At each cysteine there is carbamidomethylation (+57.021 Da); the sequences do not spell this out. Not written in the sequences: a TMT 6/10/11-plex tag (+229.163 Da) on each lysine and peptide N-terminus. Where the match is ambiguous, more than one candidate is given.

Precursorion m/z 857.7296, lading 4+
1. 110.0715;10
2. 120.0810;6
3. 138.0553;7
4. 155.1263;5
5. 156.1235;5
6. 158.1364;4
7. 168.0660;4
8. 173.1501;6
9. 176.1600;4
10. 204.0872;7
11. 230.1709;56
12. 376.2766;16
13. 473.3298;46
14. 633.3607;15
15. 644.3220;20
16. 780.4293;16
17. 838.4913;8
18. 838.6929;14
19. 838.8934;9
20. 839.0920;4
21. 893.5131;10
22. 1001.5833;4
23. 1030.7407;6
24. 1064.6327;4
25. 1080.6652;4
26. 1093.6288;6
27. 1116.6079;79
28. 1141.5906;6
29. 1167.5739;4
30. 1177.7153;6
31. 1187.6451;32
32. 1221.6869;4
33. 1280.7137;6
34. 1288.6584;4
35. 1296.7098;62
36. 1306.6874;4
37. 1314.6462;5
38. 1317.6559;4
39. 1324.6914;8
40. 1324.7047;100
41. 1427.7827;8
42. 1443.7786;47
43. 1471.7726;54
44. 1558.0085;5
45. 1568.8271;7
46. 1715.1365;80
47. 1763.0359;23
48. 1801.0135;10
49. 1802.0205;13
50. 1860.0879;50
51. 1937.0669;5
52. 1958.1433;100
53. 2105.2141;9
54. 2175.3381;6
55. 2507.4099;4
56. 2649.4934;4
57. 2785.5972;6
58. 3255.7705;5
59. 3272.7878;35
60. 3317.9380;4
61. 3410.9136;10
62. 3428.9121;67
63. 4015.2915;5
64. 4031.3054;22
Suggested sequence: GNQDKDAHFPPPSKQSLLFCPK
Confidence: 99%
Mods: only the fixed ones; Intensity explained: 56%; Bond coverage: 15 of 21; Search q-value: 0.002; Neutral mass: 3426.889 Da
Interpreted peaks: {"b8": 1324.7047, "b6": 1116.6079, "a8": 1296.7098, "intact tag": 230.1709, "b9": 1471.7726, "y12": 1860.0879, "a9": 1443.7786, "y2": 473.3298, "b7": 1187.6451, "y11": 1763.0359, "b4": 644.3220, "y4": 780.4293, "y1": 376.2766, "y3": 633.3607, "immonium H": 110.0715, "y5": 893.5131, "b10": 1568.8271, "immonium F": 120.0810, "y7": 1093.6288, "b8-H2O": 1306.6874, "b5": 1001.5833, "y8": 1221.6869}

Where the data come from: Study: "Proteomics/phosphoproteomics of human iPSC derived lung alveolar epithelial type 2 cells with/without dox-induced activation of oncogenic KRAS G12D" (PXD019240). Taxon: Homo sapiens. Tryptic digestion, TMT 10-plex labelling of eight samples, pooling, basic reversed-phase HPLC into 12 fractions; each fraction analysed directly for proteome and after phosphopeptide enrichment; HCD on Q Exactive HF-X; MaxQuant/Andromeda peak lists. Sample conditions: strain: iPSC line with NKX2-1 GFP and SFTPC tdTomato reporters; material: iPSC-derived alveolar epithelial type 2 cells; genotype: doxycycline-inducible KRAS G12D in AAVS1; extract: whole proteome; tmt mix: doxycycline vs vehicle. Digest: trypsin. Data acquired on Q Exactive HF-X. Fragment m/z values are singly charged equivalents where a charge could be assigned, and as recorded otherwise.